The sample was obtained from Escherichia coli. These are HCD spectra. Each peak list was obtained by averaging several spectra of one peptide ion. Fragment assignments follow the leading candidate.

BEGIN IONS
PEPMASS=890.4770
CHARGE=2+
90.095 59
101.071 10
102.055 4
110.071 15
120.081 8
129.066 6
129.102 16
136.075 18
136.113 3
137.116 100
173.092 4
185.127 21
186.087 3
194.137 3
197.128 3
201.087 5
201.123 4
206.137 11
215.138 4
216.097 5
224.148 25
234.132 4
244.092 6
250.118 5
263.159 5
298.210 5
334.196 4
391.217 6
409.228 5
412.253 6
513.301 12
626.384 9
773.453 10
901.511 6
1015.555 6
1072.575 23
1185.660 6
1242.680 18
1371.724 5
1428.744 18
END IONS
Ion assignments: 1072.58 -> y(9) | 185.13 -> y(1) | 1428.74 -> y(13) | 1242.68 -> y(11) | 513.30 -> y(4) | 773.45 -> y(6) | 101.07 -> a(2) | 626.38 -> y(5) | 120.08 -> F immonium | 129.07 -> b(2) | 901.51 -> y(7) | 412.25 -> y(3) | 391.22 -> b(5)-18 | 244.09 -> internal GEG | 1185.66 -> y(10) | 1015.56 -> y(8) | 1371.72 -> y(12) | 216.10 -> b(3) | 409.23 -> b(5) | 298.21 -> y(2) | 102.06 -> E immonium | 334.20 -> b(4)-18
Proposed peptide: GASK(+8)GEGLGNQFLTNIR(+10)
Match confidence: confident, 99%
PTMs: a heavy SILAC label on K4 and a heavy SILAC label on R17
Formula: C63[13C]12H124N18[15N]6O25
Matched intensity: 41%
Cleavages seen: 15 of 16
Species: Escherichia coli
Residues whose order the peaks leave open: G1-A2